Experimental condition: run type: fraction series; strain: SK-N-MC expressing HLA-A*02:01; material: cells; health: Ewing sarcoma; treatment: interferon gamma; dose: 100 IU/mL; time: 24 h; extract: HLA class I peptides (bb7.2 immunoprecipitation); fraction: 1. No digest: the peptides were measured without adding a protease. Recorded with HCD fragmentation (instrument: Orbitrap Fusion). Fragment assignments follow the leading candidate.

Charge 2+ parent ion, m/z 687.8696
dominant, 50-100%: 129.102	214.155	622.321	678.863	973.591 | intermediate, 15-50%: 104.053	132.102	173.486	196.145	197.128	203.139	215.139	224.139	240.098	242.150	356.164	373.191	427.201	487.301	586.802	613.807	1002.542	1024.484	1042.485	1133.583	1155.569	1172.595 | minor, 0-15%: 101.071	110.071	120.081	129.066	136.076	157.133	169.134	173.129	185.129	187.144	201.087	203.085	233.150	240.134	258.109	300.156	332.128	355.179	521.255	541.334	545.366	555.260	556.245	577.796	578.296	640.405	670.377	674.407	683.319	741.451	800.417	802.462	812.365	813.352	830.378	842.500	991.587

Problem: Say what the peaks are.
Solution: y1 = 132.102 | y2 = 203.139 | y5 = 545.366 | y6 = 674.407 | y7 = 802.462 | y9 = 1002.542 | y10 = 1133.583 | b2 = 242.150 | b3 = 373.191 | b7 = 830.378 | b10 = 1172.595 | b10^2 = 586.802 | b11^2 = 622.321 | y2-H2O = 185.129 | b2-H2O = 224.139 | b3-H2O = 355.179 | b3-NH3 = 356.164 | b4-NH3 = 427.201 | b5-H2O = 555.260 | b5-NH3 = 556.245 | b6-H2O = 683.319 | b7-H2O = 812.365 | b7-NH3 = 813.352 | b9-NH3 = 1042.485 | b9-H2O^2 = 521.255 | b10-NH3 = 1155.569 | b10-H2O^2 = 577.796 | b11-NH3^2 = 613.807 | a1 = 101.071 | a2 = 214.155 | precursor-H2O^2 = 678.863 | int TL-CO = 187.144 | int TL-H2O = 197.128 | int AE = 201.087 | int MA = 203.085 | int TL = 215.139 | int EQ-H2O = 240.098 | int EQ = 258.109 | int MAE = 332.128 | imm(M) = 104.053 | b10-H2O^2 isotope = 578.296

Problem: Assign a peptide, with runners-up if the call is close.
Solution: QLMAEQEKTLAL (0.99)

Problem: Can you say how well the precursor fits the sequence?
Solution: That is an error of +1.6 ppm, since the calculated m/z is 687.8685.

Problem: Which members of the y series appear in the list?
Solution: y1, y2, y5, y6, y7, y9 and y10.

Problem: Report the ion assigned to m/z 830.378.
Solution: m/z 830.378 is identified as b7, representing the first 7 residues (QLMAEQE), charge 1+.